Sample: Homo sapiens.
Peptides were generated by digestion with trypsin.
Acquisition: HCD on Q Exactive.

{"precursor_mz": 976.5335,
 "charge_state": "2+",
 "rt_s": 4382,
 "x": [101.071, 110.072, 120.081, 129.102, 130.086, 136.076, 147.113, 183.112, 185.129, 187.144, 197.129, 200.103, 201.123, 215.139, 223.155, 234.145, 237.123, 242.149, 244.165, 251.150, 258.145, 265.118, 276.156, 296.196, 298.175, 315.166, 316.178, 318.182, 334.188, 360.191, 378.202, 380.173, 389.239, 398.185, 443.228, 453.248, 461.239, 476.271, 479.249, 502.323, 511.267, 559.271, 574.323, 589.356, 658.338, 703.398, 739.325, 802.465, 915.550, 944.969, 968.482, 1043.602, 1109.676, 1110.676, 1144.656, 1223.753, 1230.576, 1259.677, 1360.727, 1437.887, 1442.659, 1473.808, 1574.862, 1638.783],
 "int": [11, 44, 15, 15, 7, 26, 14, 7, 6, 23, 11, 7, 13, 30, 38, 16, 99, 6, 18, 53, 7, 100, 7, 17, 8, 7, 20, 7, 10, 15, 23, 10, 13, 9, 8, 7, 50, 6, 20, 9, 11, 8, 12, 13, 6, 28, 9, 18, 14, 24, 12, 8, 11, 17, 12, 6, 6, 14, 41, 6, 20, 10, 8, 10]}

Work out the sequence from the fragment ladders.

The precursor is at m/z 976.5335, its charge is 2+, and its neutral mass is 1951.052 Da.

y-ion ladder, read starting at the C-terminus, from H2O plus a proton (19.018):
y1 147.113: +128.095 = K
y2 276.156: +129.043 = E
y3 389.239: +113.083 = L/I
y4 502.323: +113.084 = L/I
y5 589.356: +87.033 = S
y6 703.398: +114.042 = N
y7 802.465: +99.067 = V
y8 915.550: +113.085 = L/I
y9 1043.602: +128.052 = Q
y10 1144.656: +101.054 = T
y11 1259.677: +115.021 = D
y12 1360.727: +101.050 = T
y13 1473.808: +113.081 = L/I
y14 1574.862: +101.054 = T
The whole peptide (MH+) lies 377.20 above the last y ion, matching a stretch that the mass alone does not identify

Reading the b ions from the N-terminus, with a proton (1.007) as the start:
b2 265.118: +264.111 = a gap that fits T + Y (order open)
b3 378.202: +113.084 = L/I
b4 479.249: +101.047 = T

Sequence with mass gaps: <264.111>LTLTDTQLVNSLLEK. L stands for leucine or isoleucine, which have the same mass.

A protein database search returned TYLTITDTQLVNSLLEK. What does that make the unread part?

264.111 = TY (calculated 264.111)
Its calculated mass is 1951.051 Da, and the precursor gives 1951.052.

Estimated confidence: very strong
Assigned peaks: b2 265.118; a2 237.123; b4-H2O 461.239; y12 1360.727; internal LT 215.139; y6 703.398; Imm-Y 136.076; b3 378.202; internal LT-CO 187.144; b4 479.249; y7 802.465; b3-H2O 360.191; y1-H2O 129.102; y11 1259.677; y8 915.550; y1 147.113; y5 589.356; y3 389.239; internal SL 201.123; b5-H2O 574.323; y10 1144.656; internal LT-H2O 197.129; Imm-Q 101.071; y13 1473.808; y4 502.323; y14 1574.862; y9 1043.602; y2 276.156; y2-H2O 258.145; internal NSL 315.166; y1-NH3 130.086; internal SL-H2O 183.112; internal QL 242.149